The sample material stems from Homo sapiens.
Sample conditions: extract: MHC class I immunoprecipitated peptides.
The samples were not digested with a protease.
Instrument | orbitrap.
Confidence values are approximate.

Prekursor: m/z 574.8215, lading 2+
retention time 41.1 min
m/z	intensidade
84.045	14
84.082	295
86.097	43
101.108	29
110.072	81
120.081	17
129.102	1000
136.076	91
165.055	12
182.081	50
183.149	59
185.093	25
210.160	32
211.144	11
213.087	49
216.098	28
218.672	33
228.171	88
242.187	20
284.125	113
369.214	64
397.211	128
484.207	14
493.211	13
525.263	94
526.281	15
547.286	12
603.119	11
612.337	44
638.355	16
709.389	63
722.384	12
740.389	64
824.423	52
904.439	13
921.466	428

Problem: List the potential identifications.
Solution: KVPDAIKSQY
How sure: near certain

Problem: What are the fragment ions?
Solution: y8 at 921.466 | imm(K-NH3) at 84.082 | int(PDAI) at 397.211 | int(PDA) at 284.125 | y4 at 525.263 | imm(Y) at 136.076 | b2 at 228.171 | y6 at 709.389 | y7 at 824.423 | y1 at 182.081 | int(PDAIKS) at 612.337 | imm(L/I) at 86.097 | b2-H2O at 210.160 | a1 at 101.108 | y5 at 638.355 | imm(Q-NH3) at 84.045 | y8-NH3 at 904.439 | b2-NH3 at 211.144

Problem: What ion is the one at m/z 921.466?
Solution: The peak at m/z 921.466 comes from y8, that is, the last 8 residues (PDAIKSQY), charge 1+.

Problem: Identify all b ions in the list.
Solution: b2.